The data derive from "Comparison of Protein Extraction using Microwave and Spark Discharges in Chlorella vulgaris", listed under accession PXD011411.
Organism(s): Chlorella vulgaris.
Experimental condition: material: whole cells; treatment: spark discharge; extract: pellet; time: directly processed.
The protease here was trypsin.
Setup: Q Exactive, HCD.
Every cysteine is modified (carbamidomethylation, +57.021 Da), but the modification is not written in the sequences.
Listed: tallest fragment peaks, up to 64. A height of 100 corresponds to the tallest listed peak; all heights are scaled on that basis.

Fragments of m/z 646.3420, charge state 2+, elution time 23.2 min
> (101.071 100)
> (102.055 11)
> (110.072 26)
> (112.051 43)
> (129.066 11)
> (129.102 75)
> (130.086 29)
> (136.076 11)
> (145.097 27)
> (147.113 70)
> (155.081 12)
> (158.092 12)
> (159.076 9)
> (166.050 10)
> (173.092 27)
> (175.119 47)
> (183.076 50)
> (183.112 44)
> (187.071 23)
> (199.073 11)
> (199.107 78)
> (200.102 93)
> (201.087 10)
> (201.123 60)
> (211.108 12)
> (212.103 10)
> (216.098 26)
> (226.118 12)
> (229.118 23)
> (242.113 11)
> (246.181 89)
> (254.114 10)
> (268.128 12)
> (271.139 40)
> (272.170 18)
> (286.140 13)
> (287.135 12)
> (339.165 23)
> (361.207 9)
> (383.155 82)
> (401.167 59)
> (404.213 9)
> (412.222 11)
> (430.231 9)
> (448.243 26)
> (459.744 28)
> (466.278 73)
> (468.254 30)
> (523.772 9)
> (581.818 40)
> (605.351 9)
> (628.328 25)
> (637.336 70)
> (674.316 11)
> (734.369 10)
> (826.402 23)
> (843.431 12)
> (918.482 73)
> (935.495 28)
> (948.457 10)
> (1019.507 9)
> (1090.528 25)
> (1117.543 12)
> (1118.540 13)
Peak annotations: 175.119 is y1, 272.170 is y2, 466.278 is y4, 935.495 is y8, 468.254 is y8++, 581.818 is y10++, 229.118 is b2, 826.402 is b7, 1117.543 is b10, 158.092 is y1-NH3, 605.351 is y5-NH3, 918.482 is y8-NH3, 459.744 is y8-NH3++, 523.772 is y9-NH3++, 211.108 is b2-H2O, 339.165 is b3-H2O, 102.055 is a1, 201.123 is a2, 637.336 is p-H2O++, 101.071 is immonium Q, 1118.540 is b10 13C
Putative peptide: EVQPSERPPPR
Conf.: 99%
Could also be: -
PTMs: none; Mass error: +1.1 ppm; Share of listed intensity explained: 37%; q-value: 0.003; Species: Chlorella vulgaris; Measured neutral mass: 1290.669 Da; Residues whose order the peaks leave open: P4-R7